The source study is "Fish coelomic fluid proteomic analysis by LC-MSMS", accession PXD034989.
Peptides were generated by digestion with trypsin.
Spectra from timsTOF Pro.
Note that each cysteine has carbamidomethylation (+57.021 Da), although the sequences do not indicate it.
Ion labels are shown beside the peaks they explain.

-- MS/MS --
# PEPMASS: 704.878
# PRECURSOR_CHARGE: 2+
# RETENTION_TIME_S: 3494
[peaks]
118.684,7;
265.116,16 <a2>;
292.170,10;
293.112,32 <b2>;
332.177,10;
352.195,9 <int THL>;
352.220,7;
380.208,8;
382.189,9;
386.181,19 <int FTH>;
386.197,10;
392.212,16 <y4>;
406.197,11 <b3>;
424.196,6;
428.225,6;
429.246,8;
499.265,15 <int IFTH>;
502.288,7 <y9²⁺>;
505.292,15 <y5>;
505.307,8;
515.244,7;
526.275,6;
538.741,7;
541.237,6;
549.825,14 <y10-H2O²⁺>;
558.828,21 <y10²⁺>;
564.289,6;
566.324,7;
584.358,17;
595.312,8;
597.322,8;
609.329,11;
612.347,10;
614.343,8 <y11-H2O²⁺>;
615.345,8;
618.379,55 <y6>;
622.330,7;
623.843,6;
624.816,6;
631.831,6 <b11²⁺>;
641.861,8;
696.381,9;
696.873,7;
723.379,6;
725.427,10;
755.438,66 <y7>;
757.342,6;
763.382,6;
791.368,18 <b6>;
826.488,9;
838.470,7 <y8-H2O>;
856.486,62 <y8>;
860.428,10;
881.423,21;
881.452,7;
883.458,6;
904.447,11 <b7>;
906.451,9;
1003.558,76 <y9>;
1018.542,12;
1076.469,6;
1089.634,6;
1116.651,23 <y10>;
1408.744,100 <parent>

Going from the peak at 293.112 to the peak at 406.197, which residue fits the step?
Gap 113.085: leucine or isoleucine (L/I), residue mass 113.084.

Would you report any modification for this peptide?
None.

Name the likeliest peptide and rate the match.
YEIFTHLITSGK
P(correct): 0.99

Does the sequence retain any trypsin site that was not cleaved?
It has none.

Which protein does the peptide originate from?
Apolipoprotein Bb, tandem duplicate 1 (APOB, A0A674EJW0, Salmo trutta), residues 3538 to 3549.

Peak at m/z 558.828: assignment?
m/z 558.828 represents y10²⁺, namely the last 10 residues (IFTHLITSGK), charge 2+.